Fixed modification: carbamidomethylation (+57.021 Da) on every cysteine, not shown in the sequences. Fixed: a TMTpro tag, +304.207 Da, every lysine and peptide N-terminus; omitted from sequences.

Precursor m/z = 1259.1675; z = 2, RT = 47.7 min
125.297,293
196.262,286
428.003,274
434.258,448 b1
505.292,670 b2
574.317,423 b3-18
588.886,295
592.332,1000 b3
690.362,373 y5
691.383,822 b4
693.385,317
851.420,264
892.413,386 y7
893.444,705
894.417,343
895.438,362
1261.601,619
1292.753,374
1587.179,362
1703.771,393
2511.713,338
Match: EASVPLGTVVVPGDSDLELCR (90%)
PTMs: only the fixed ones
Molecular formula: C102[13C]7H182N26[15N]2O37S
Calculated monoisotopic mass: 2516.3117 Da
Error: +3.5 ppm
Cleavages seen: 6 of 20
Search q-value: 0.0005
Protein: Diacylglycerol kinase zeta (Dgkz, Q80UP3)
Neutral mass: 2516.320 Da

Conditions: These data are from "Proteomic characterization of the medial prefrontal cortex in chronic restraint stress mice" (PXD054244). The sample under study is from Mus musculus. The sample: material: medial prefrontal cortex. Proteolytic enzyme: trypsin. Spectra were acquired on Orbitrap Fusion Lumos.